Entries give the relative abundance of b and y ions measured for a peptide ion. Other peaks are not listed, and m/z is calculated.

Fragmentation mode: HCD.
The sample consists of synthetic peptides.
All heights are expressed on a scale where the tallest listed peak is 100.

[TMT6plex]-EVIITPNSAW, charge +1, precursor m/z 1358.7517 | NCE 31
- 359.213: 20% [b1]
- 458.281: 53% [b2]
- 571.365: 100% [b3]
- 574.262: 14% [y5]
- 675.310: 6% [y6]
- 684.449: 94% [b4]
- 785.497: 89% [b5]
- 996.593: 5% [b7]
- 1083.625: 7% [b8]
- 1154.662: 6% [b9]

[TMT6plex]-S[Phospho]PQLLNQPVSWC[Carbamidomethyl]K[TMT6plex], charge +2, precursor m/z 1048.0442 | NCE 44
- 376.276: 78% [y1]
- 397.169: 80% [b1]
- 536.306: 100% [y2]
- 622.280: 20% [b3]
- 722.386: 41% [y3]
- 735.364: 11% [b4]
- 809.418: 64% [y4]
- 848.448: 6% [b5]
- 908.486: 5% [y5]
- 1005.539: 42% [y6]

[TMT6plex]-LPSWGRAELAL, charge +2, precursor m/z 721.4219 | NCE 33
- 132.102: 2% [y1]
- 203.139: 5% [y2]
- 343.254: 100% [b1]
- 440.307: 1% [b2]
- 463.774: 7% [b6^2]
- 499.293: 2% [b7^2]
- 527.339: 4% [b3]
- 550.298: 6% [y10^2]
- 563.814: 15% [b8^2]
- 620.356: 12% [b9^2]
- 655.875: 16% [b10^2]
- 713.418: 8% [b4]
- 729.425: 3% [y7]
- 770.440: 2% [b5]
- 915.505: 2% [y8]
- 1002.537: 3% [y9]
- 1099.589: 81% [y10]

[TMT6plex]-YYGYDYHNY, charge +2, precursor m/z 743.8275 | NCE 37
- 182.081: 1% [y1]
- 296.124: 1% [y2]
- 393.234: 11% [b1]
- 433.183: 4% [y3]
- 556.297: 8% [b2]
- 596.246: 2% [y4]
- 613.318: 13% [b3]
- 776.382: 8% [b4]
- 891.409: 100% [b5]
- 1054.472: 24% [b6]

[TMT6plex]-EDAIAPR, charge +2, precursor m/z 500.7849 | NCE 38
- 175.119: 100% [y1]
- 272.172: 21% [y2]
- 343.209: 10% [y3]
- 474.240: 55% [b2]
- 527.330: 59% [y5]
- 545.277: 41% [b3]
- 642.357: 24% [y6]
- 658.361: 31% [b4]
- 729.398: 48% [b5]

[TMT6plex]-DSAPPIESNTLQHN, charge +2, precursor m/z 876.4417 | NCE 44
- 133.061: 2% [y1]
- 270.120: 31% [y2]
- 345.197: 44% [b1]
- 432.229: 55% [b2]
- 503.266: 100% [b3]
- 600.319: 19% [b4]
- 697.372: 2% [b5]
- 810.456: 7% [b6]
- 939.498: 4% [b7]
- 1026.531: 1% [b8]
- 1140.573: 1% [b9]

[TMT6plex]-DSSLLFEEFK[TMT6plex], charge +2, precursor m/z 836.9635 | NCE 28
- 345.197: 81% [b1]
- 376.276: 73% [y1]
- 432.229: 29% [b2]
- 519.261: 40% [b3]
- 523.344: 78% [y2]
- 632.345: 76% [b4]
- 652.387: 60% [y3]
- 745.429: 100% [b5]
- 781.429: 58% [y4]
- 892.498: 43% [b6]
- 928.498: 71% [y5]
- 1021.540: 27% [b7]
- 1041.582: 40% [y6]
- 1150.583: 25% [b8]
- 1154.666: 10% [y7]
- 1241.698: 10% [y8]
- 1297.651: 6% [b9]
- 1328.730: 15% [y9]

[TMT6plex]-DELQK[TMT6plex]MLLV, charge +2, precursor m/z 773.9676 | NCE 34
- 231.170: 2% [y2]
- 345.197: 11% [b1]
- 474.240: 11% [b2]
- 536.824: 28% [b5^2]
- 587.324: 9% [b3]
- 602.344: 65% [b6^2]
- 658.886: 100% [b7^2]
- 715.428: 71% [b8^2]
- 832.553: 5% [y5]
- 960.611: 3% [y6]
- 1073.695: 5% [y7]
- 1202.738: 5% [y8]

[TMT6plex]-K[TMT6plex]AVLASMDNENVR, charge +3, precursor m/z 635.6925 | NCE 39
- 175.119: 69% [y1]
- 274.187: 15% [y2]
- 294.218: 51% [b1^2]
- 329.736: 100% [b2^2]
- 379.270: 81% [b3^2]
- 388.230: 27% [y3]
- 435.812: 53% [b4^2]
- 471.331: 40% [b5^2]
- 514.847: 30% [b6^2]
- 517.273: 8% [y4]
- 580.367: 5% [b7^2]
- 587.428: 23% [b1]
- 631.316: 72% [y5]
- 637.881: 28% [b8^2]
- 658.465: 17% [b2]
- 694.902: 10% [b9^2]
- 746.343: 12% [y6]
- 757.534: 13% [b3]
- 759.424: 4% [b10^2]
- 870.618: 8% [b4]
- 877.383: 9% [y7]
- 941.655: 6% [b5]
- 964.415: 15% [y8]
- 1028.687: 3% [b6]
- 1035.452: 20% [y9]
- 1148.536: 14% [y10]
- 1247.605: 5% [y11]
- 1318.642: 7% [y12]

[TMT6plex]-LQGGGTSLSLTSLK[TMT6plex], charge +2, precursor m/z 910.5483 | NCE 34
- 343.254: 81% [b1]
- 376.276: 100% [y1]
- 471.313: 55% [b2]
- 489.360: 29% [y2]
- 528.334: 20% [b3]
- 576.392: 46% [y3]
- 585.356: 17% [b4]
- 642.377: 13% [b5]
- 677.440: 47% [y4]
- 739.425: 4% [y13^2]
- 743.425: 18% [b6]
- 790.524: 21% [y5]
- 830.457: 21% [b7]
- 877.556: 34% [y6]
- 943.541: 24% [b8]
- 990.640: 9% [y7]
- 1030.573: 20% [b9]
- 1077.672: 11% [y8]
- 1143.657: 13% [b10]
- 1178.719: 5% [y9]
- 1235.741: 4% [y10]
- 1244.705: 8% [b11]
- 1292.762: 7% [y11]
- 1331.737: 6% [b12]
- 1349.784: 17% [y12]
- 1444.821: 3% [b13]
- 1477.842: 11% [y13]